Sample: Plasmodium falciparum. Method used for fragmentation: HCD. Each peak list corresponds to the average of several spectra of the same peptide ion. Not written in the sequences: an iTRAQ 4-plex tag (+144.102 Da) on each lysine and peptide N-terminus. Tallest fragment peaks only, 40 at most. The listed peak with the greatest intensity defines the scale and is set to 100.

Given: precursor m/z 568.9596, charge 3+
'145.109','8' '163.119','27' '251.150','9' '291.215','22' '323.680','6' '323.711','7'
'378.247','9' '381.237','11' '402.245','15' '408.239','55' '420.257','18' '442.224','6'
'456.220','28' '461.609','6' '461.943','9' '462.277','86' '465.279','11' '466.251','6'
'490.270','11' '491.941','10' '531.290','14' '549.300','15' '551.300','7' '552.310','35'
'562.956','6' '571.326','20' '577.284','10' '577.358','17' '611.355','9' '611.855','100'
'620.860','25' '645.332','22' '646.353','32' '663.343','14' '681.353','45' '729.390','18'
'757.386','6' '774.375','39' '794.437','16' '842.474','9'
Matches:
1) NISGEEHIESSSK: confident, 99%
Chemical formula: C65[13C]6H117N19[15N]2O27
Calculated mass: 1703.8570 Da
Order taken from the database: N1-E5
Explained peaks: 681.353 -> y(5), 774.375 -> b(6), 552.310 -> y(4), 456.220 -> b(7)++, 645.332 -> b(5), 291.215 -> y(1), 794.437 -> y(6), 663.343 -> y(5)-H2O, 465.279 -> y(3), 577.284 -> b(9)++, 378.247 -> y(2), 145.109 -> intact tag, 562.956 -> p-H2O+++, 466.251 -> y(7)++